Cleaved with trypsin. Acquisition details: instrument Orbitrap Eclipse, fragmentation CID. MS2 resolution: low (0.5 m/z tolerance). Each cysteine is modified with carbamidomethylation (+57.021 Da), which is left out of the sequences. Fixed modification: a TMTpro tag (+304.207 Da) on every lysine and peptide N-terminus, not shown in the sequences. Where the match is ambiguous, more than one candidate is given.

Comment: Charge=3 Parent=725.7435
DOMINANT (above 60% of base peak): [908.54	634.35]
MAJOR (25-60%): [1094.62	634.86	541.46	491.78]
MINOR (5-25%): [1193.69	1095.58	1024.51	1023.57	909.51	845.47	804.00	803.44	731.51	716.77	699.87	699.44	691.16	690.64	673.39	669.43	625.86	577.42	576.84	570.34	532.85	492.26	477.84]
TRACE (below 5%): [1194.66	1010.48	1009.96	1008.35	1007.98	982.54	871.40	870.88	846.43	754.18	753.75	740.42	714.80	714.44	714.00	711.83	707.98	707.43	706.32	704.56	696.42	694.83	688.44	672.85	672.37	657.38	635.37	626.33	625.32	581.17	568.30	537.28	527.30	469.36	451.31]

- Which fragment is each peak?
  570.34: y6, 669.43: y7, 740.42: y8, 908.54: y10, 1023.57: y11, 1094.62: y12, 1193.69: y13, 731.51: b4, 845.47: b5, 982.54: b6, 491.78: b6(2+), 541.46: b7(2+), 576.84: b8(2+), 634.35: b9(2+), 803.44: b13(2+), 846.43: b5 isotope, 909.51: y10 isotope, 1024.51: y11 isotope, 1095.58: y12 isotope, 1194.66: y13 isotope

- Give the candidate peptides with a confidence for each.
  VVLDNHVADPAAVPAAVGR
Confidence in the match: confident

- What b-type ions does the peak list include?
  b4, b5, b6, b7, b8, b9 and b13.

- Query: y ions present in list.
  y6, y7, y8, y10, y11, y12 and y13.

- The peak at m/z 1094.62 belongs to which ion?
  The identity of the m/z 1094.62 peak is y12: the last 12 residues (ADPAAVPAAVGR), charge 1+.

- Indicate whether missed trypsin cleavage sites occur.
  Zero missed sites.